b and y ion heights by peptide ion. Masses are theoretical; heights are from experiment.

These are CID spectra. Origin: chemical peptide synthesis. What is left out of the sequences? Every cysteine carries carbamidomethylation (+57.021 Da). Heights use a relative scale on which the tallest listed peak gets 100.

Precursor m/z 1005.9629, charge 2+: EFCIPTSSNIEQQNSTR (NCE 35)
363.1987	2	y3
437.1489	13	b3
477.2416	5	y4
488.2463	1	y8^2
545.2678	1	y9^2
550.2330	9	b4
605.3002	7	y5
632.2998	1	y11^2
647.2858	1	b5
682.8237	1	y12^2
731.3500	41	y13^2
733.3588	12	y6
748.3334	1	b6
787.8921	8	y14^2
835.3655	2	b7
862.4013	17	y7
867.9074	8	y15^2
922.3975	2	b8
941.4416	1	y16^2
975.4854	13	y8
1036.4404	1	b9
1089.5283	7	y9
1149.5245	5	b10
1176.5603	9	y10
1263.5924	8	y11
1278.5671	4	b11
1364.6400	3	y12
1406.6256	2	b12
1461.6929	100	y13
1534.6842	3	b13
1574.7769	4	y14
1648.7272	1	b14
1734.8075	1	y15
1735.7592	1	b15
1836.8069	1	b16

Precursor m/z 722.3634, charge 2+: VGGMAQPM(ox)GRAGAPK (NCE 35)
214.1186	1	b3
244.1656	17	y2
315.2027	1	y3
345.1591	3	b4
372.2242	4	y4
402.2133	1	y8^2
416.1962	6	b5
443.2613	5	y5
450.7396	3	y9^2
501.2364	1	b10^2
514.7689	3	y10^2
536.7549	1	b11^2
544.2548	16	b6
550.2875	6	y11^2
565.2657	1	b12^2
599.3624	7	y6
600.7842	11	b13^2
615.8077	4	y12^2
641.3076	6	b7
644.3185	13	y13^2
649.3106	3	b14^2
656.3839	8	y7
672.8292	8	y14^2
788.3430	3	b8
803.4193	2	y8
845.3644	1	b9
900.4720	100	y9
1001.4655	6	b10
1028.5305	9	y10
1072.5027	5	b11
1099.5677	7	y11
1129.5242	3	b12
1200.5613	56	b13
1230.6082	1	y12
1287.6296	1	y13
1297.6140	1	b14
1344.6511	1	y14

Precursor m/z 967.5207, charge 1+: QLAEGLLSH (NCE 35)
313.1870	1	b3
356.1928	10	y3
442.2296	76	b4
469.2769	1	y4
499.2511	1	b5
526.2984	6	y5
612.3351	100	b6
725.4192	29	b7
726.3781	1	y7
812.4512	10	b8
839.4622	1	y8

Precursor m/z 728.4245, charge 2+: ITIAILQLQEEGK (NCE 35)
204.1343	1	y2
215.1390	2	b2
328.2231	3	b3
333.1768	9	y3
352.1847	1	y6^2
399.2602	24	b4
416.2140	1	y7^2
462.2195	42	y4
472.7560	1	y8^2
512.3442	31	b5
529.2980	2	y9^2
564.8166	1	y10^2
590.2780	48	y5
621.3586	24	y11^2
625.4283	22	b6
671.8824	2	y12^2
703.3621	48	y6
753.4869	20	b7
831.4207	76	y7
866.5710	31	b8
944.5048	100	y8
994.6295	33	b9
1057.5887	38	y9
1123.6721	16	b10
1128.6259	27	y10
1241.7100	9	y11
1252.7147	24	b11
1309.7362	7	b12
1342.7577	1	y12

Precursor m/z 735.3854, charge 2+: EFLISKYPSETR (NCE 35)
276.1666	21	y2
277.1183	18	b2
390.2024	28	b3
405.2092	1	y3
440.7298	2	y7^2
441.2420	2	b7^2
484.2458	6	y8^2
492.2412	5	y4
503.2864	7	b4
533.2844	1	b9^2
540.7878	13	y9^2
589.2940	75	y5
590.3184	20	b5
597.3299	26	y10^2
597.8057	26	b10^2
648.3295	1	b11^2
670.8641	40	y11^2
718.4134	27	b6
752.3574	92	y6
880.4523	31	y7
881.4767	34	b7
967.4843	100	y8
978.5295	1	b8
1065.5615	1	b9
1080.5684	24	y9
1193.6525	4	y10
1194.6041	18	b10
1295.6519	2	b11
1340.7208	7	y11

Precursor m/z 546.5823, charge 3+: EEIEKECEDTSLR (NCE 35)
175.1190	2	y1
188.1212	1	y3^2
238.6450	2	y4^2
259.0925	3	b2
288.2030	5	y2
296.1585	4	y5^2
315.1607	1	b5^2
360.6798	1	y6^2
372.1765	1	b3
375.2350	22	y3
379.6820	5	b6^2
440.6951	15	y7^2
476.2827	24	y4
501.2191	4	b4
505.2164	9	y8^2
524.2186	5	b8^2
569.2639	92	y9^2
581.7321	1	b9^2
591.3097	40	y5
629.3141	1	b5
632.2559	1	b10^2
633.7852	100	y10^2
690.3272	41	y11^2
720.3522	14	y6
732.3140	1	b12^2
754.8485	1	y12^2
758.3567	1	b6
880.3829	2	y7
918.3873	1	b7
1009.4255	1	y8
1047.4299	1	b8

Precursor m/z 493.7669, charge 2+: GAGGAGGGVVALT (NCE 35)
186.0873	2	b3
233.1496	11	y2
243.1088	1	b4
304.1867	10	y3
314.1459	11	b5
371.1674	3	b6
403.2551	15	y4
428.1888	16	b7
485.2103	100	b8
502.3235	2	y5
559.3450	2	y6
584.2787	16	b9
616.3665	3	y7
673.3879	9	y8
683.3471	38	b10
744.4250	1	y9
754.3842	27	b11
801.4465	4	y10
858.4680	2	y11
867.4683	82	b12

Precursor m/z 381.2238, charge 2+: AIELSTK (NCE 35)
147.1128	1	y1
185.1284	29	b2
248.1605	1	y2
289.1632	1	y5^2
314.1711	4	b3
335.1925	4	y3
345.7053	4	y6^2
427.2551	2	b4
448.2766	9	y4
514.2871	1	b5
577.3192	100	y5
615.3348	1	b6
690.4033	1	y6

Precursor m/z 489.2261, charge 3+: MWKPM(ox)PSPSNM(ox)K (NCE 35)
147.1128	1	y1
223.6147	1	b3^2
248.1152	1	y4^2
272.1411	1	b4^2
294.1482	1	y2
296.6416	3	y5^2
318.1271	10	b2
345.6588	3	b5^2
388.6840	8	y7^2
408.1911	2	y3
437.7011	46	b7^2
446.2220	3	b3
462.2017	7	y8^2
495.2232	3	y4
510.7281	5	y9^2
529.7435	2	b9^2
543.2748	1	b4
574.7756	36	y10^2
586.7650	6	b10^2
592.2759	51	y5
660.2827	4	b11^2
667.8152	100	y11^2
679.3079	1	y6
690.3102	4	b5
776.3607	6	y7
787.3630	1	b6
874.3950	1	b7
1020.4489	2	y9

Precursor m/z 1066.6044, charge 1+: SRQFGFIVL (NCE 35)
344.2544	2	y3
372.1990	8	b3
491.3228	7	y4
519.2674	7	b4
548.3442	12	y5
576.2889	29	b5
695.4127	12	y6
723.3573	21	b6
823.4713	2	y7
836.4413	48	b7
935.5098	100	b8
979.5724	12	y8